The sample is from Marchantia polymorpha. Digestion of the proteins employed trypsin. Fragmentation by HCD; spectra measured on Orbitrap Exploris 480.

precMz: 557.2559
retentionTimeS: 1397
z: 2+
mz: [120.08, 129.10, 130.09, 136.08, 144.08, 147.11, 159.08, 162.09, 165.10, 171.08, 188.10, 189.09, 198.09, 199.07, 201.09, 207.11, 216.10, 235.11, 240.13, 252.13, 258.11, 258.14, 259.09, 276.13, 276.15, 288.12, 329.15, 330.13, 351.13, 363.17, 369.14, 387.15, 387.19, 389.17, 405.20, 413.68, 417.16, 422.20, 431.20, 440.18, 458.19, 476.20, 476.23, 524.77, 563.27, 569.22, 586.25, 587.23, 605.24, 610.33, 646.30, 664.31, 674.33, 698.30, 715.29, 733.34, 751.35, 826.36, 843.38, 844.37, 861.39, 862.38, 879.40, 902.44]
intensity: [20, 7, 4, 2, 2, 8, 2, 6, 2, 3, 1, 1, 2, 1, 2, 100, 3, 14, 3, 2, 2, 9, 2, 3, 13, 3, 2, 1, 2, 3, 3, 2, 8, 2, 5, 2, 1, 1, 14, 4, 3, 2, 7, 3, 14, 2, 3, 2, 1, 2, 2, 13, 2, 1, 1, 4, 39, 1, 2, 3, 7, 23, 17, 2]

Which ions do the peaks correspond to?
120.08	imm F
129.10	y1-H2O
130.09	y1-NH3
147.11	y1
159.08	int SA
171.08	int ST-H2O
188.10	int QS-CO
189.09	int ST
198.09	int QS-H2O
201.09	int AE
207.11	a2
216.10	int QS
235.11	b2
258.14	y2-H2O
259.09	int EE
276.13	int FQ
276.15	y2
288.12	int SAE
330.13	int AEE
363.17	b3
387.19	y3-H2O
389.17	int TSAE
405.20	y3
417.16	int SAEE
431.20	y8-H2O²⁺
476.23	y4
563.27	y5
646.30	y6-H2O
664.31	y6
733.34	y7-H2O
751.35	y7
861.39	y8-H2O
862.38	y8-NH3
879.40	y8

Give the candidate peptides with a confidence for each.
SFQSTSAEEK
How sure: almost certain, 99%
Alternative assignments: -

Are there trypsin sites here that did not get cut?
None.